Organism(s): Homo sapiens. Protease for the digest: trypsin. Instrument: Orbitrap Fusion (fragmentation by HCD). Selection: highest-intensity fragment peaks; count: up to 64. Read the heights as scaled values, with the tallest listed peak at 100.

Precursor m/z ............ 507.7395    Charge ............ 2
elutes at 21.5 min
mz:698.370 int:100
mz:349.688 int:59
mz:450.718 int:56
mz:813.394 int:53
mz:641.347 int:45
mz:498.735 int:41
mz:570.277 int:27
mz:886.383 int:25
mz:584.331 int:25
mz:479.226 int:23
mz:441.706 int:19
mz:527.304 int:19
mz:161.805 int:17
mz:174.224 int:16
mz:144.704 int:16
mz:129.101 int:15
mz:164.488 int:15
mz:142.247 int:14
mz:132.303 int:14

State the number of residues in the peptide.
Length: 11 residues.

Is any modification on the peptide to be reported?
No.

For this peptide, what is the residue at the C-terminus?
That is lysine (K).

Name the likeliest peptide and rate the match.
GGSDGGGSHRK
Conf.: 99%

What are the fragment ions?
  129.10 y1-H2O
  349.69 y7^2
  450.72 y9^2
  479.23 y10^2
  498.74 precursor-H2O^2
  527.30 y4
  584.33 y5
  641.35 y6
  698.37 y7
  813.39 y8

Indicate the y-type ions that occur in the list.
y4, y5, y6, y7, y8, y9 and y10.

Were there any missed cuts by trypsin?
1 left uncut: after R10.

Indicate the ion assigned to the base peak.
The ion at m/z 698.370 is y7, corresponding to the last 7 residues (GGGSHRK), charge 1+.

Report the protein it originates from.
CD99 antigen (CD99, P14209), residues 106 to 116.